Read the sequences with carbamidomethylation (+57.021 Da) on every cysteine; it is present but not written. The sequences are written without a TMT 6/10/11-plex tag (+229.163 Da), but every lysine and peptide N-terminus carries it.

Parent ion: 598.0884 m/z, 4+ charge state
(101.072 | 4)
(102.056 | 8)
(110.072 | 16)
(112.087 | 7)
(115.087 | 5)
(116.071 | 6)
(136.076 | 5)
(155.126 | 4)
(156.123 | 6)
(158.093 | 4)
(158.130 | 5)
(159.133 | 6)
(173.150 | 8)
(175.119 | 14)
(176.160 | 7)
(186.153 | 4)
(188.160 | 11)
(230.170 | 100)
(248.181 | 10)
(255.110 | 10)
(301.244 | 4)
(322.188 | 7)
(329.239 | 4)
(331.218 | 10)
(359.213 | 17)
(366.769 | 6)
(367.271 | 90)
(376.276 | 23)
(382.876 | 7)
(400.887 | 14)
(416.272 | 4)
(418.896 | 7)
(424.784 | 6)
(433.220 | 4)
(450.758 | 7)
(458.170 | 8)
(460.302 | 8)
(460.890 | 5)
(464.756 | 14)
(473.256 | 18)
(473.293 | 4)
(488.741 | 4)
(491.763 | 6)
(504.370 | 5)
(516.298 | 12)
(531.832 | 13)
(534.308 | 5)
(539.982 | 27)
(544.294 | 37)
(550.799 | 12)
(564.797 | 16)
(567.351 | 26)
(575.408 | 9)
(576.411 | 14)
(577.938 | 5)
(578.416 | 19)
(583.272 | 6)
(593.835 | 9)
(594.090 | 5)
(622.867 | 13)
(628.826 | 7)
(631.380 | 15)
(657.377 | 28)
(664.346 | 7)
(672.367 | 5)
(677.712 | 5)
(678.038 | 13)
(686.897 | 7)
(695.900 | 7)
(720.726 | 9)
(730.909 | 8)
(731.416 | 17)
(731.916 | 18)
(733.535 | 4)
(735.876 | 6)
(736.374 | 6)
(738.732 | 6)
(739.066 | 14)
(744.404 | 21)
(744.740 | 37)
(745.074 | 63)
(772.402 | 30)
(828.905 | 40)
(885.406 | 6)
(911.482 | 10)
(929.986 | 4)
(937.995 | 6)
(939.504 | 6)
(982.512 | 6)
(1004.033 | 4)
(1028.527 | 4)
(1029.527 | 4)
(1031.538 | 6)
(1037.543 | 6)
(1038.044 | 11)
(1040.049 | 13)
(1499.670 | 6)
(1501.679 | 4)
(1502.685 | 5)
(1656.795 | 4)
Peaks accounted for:
- 376.276: y1
- 733.535: y2
- 367.271: y2 2+
- 424.784: y3 2+
- 460.302: y4 2+
- 531.832: y5 2+
- 567.351: y6 2+
- 631.380: y7 2+
- 695.900: y8 2+
- 731.416: y9 2+
- 539.982: y10 3+
- 677.712: y14 3+
- 359.213: b1
- 473.256: b2
- 544.294: b3
- 657.377: b4
- 772.402: b5
- 464.756: b6 2+
- 564.797: b8 2+
- 628.826: b9 2+
- 664.346: b10 2+
- 735.876: b11 2+
- 1656.795: b13
- 828.905: b13 2+
- 416.272: y3-NH3 2+
- 622.867: y7-NH3 2+
- 686.897: y8-H2O 2+
- 911.482: b6-NH3
- 982.512: b7-NH3
- 491.763: b7-NH3 2+
- 331.218: a1
- 516.298: a3
- 744.404: a5
- 593.835: prec-NH3 4+
- 473.293: int(DK)
- 101.072: immonium Q
- 102.056: immonium E
- 112.087: immonium R-NH3
- 230.170: tag ion
- 594.090: prec-NH3 4+ isotope
- 731.916: y9 2+ isotope
- 736.374: b11 2+ isotope
Top hit: ENAIDRAEQAE(me)ADKK (prob. 45%) / ENALDRAEQAE(me)ADKK (prob. 45%)
The I/L forms fit the peaks equally well.
Neutral mass: 2388.324 Da

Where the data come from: Sample species: Mus musculus. Recorded for this sample: strain: C57BL/6 background; material: tibialis anterior muscle; health: mixed: healthy and Duchenne muscular dystrophy models; time: 16 weeks of age; multiplexed genotypes: wild type, mdx, mdx52 (3 mice each); fraction: IEF fraction 65. The peptides come from proteins digested with trypsin. Instrument: Q Exactive, HCD.